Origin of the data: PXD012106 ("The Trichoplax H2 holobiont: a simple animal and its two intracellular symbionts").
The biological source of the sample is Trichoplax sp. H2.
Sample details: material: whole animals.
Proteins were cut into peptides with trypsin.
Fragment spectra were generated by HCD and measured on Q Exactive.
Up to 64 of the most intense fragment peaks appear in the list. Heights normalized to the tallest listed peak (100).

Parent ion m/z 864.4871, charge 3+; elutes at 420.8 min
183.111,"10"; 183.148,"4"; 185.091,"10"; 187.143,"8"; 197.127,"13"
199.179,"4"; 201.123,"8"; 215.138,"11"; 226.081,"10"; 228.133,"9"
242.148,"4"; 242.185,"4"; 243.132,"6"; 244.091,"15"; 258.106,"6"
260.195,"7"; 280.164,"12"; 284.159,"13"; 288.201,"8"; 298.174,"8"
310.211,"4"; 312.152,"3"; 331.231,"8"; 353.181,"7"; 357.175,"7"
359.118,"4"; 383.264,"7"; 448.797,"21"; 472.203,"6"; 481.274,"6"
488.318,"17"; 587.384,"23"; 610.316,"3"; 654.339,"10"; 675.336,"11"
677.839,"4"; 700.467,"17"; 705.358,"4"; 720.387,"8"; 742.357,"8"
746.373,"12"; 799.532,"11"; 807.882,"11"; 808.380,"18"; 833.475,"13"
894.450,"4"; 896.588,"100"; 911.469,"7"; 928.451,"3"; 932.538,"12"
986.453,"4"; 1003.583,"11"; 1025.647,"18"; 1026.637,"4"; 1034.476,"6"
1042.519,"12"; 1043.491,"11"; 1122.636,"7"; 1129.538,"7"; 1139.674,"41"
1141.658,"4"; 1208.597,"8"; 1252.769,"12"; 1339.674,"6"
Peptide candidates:
#1 VTTPLGNVEMPSLINEPVIVSILR - 99%
Mods: none | Elemental formula: C116H199N29O35S | Precursor mass error: -0.4 ppm | Backbone bonds with an ion: 11 of 23 | Protein: uracil phosphoribosyltransferase (TRIADDRAFT_19984, B3RI24) | Residues: 64-87 | Observed mass: 2590.439 Da | Residues the ladder does not order: V1-T2, T3-E9, P11-L13, N15-E16, S21-I22, L23-R24
Peak annotations:
  183.111 b2-H2O
  185.091 int. PS
  197.127 int. PV
  201.123 b2
  226.081 int. NE-H2O
  228.133 int. IN
  244.091 int. NE
  280.164 int. PSL-H2O
  284.159 b3-H2O
  288.201 y2
  298.174 int. PSL
  310.211 int. PVI
  357.175 int. INE
  448.797 y8 2+
  481.274 int. PLGNV
  488.318 y4
  587.384 y5
  610.316 int. PLGNVE
  654.339 int. PSLINE
  700.467 y6
  799.532 y7
  894.450 b9-NH3
  896.588 y8
  911.469 b9
  1042.519 b10
  1122.636 y10-NH3
  1139.674 y10
  1208.597 b12-H2O
  1252.769 y11
  1339.674 b13